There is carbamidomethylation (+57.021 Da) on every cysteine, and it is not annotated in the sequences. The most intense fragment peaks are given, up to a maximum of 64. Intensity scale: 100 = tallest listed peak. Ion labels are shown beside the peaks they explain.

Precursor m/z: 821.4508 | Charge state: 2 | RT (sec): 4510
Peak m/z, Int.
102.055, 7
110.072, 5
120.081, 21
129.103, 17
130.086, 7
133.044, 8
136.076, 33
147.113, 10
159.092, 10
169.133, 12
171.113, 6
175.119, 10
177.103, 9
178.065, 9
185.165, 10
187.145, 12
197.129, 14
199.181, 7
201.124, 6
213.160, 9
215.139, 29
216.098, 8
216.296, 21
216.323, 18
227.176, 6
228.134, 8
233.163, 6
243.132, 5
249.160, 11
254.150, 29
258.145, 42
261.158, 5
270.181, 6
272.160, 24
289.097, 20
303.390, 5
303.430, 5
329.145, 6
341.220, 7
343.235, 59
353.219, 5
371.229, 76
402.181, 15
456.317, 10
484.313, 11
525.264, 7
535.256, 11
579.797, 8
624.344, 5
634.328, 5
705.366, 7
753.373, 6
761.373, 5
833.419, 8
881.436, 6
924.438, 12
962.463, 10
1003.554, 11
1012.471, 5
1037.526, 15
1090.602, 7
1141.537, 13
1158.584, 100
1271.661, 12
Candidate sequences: no reliable match
Neutral mass: 1640.887 Da

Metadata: Proteolysis was carried out with trypsin. Fragmented using HCD.